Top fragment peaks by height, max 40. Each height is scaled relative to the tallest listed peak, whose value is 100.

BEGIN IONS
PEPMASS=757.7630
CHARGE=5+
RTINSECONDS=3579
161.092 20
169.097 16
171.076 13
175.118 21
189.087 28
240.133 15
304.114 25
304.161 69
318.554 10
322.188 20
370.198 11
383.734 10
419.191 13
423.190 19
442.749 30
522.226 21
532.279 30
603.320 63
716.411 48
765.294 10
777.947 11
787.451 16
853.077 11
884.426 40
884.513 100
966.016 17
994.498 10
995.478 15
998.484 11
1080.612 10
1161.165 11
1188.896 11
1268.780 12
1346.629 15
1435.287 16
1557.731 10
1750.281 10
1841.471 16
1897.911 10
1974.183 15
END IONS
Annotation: [(161.092, "a2+"), (171.076, "b2-H2O+"), (175.118, "y1+"), (189.087, "b2+"), (304.114, "b3+"), (304.161, "y2+"), (419.191, "y3+"), (442.749, "y8++"), (522.226, "b5+"), (532.279, "y4+"), (603.320, "y5+"), (716.411, "y6+"), (787.451, "y7+")]
Possible sequences:
- STDFAPIKEDFGQEKKTDDVEAM(ox)SSQPALALDER	0.90
Modifications: oxidation on M23
Elemental formula: C161H254N42O61S
Calculated mass: 3783.7785 Da
Precursor error: +0.0 ppm
Intensity explained: 46%
Cleavages seen: 11 of 33
From protein: Microtubule-associated protein 1B (MAP1B, P46821)
Position in protein: 1462-1495
Taxon: Homo sapiens

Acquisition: Taxon: Homo sapiens. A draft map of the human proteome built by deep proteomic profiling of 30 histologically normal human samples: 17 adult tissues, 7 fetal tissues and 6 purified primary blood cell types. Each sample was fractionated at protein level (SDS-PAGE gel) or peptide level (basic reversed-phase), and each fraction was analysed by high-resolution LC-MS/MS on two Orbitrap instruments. Sample conditions: clinical group: histologically normal; time: adult; material: frontal cortex; extract: basic reversed-phase peptide fractionation; method: basic reversed-phase fractionation, LTQ Orbitrap Elite; fraction: 23. Protein digestion was performed with trypsin. The method of fragmentation was HCD.